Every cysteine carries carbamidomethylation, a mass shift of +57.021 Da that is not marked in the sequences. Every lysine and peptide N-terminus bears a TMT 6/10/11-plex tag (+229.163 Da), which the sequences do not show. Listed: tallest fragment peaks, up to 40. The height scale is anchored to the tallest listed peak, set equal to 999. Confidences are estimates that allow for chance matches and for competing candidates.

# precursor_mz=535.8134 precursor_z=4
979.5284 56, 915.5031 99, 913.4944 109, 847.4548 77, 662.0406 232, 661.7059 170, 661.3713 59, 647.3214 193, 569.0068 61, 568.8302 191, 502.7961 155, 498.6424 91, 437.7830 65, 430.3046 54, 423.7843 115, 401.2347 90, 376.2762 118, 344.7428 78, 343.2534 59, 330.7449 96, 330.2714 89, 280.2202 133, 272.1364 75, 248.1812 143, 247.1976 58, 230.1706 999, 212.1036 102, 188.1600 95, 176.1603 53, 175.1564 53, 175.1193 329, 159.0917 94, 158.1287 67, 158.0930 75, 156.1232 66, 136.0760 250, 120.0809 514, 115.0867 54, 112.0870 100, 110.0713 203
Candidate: KTWFDKPNFNR
Assignment confidence: 99%
Next best: -
Elemental formula: C92[13C]12H157N22[15N]3O23
Precursor mass error: +2.2 ppm
Taxon: Mus musculus
Residues the ladder does not order: K1-T2, F4-D5, P7-N8, F9-N10
Ions assigned: {"y(1)": 175.12, "y(5)": 647.32, "y(6)++": 502.80, "b(2)++": 344.74, "b(3)++": 437.78, "b(5)++": 568.83, "b(6)+++": 498.64, "b(8)+++": 569.01, "y(1)-NH3": 158.09, "y(2)-NH3": 272.14, "imm(R-NH3)": 112.09, "imm(F)": 120.08, "imm(W)": 159.09, "tag ion": 230.17}

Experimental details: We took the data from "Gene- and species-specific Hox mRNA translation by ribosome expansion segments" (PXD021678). The specimen is from Mus musculus. Conditions of this sample: strain: C3H/10T1/2; material: cell lysate; extract: 4xS1m aptamer RNA pulldown, RNase A eluate. Protease used: trypsin. Which instrument and fragmentation? LTQ Orbitrap Elite and HCD.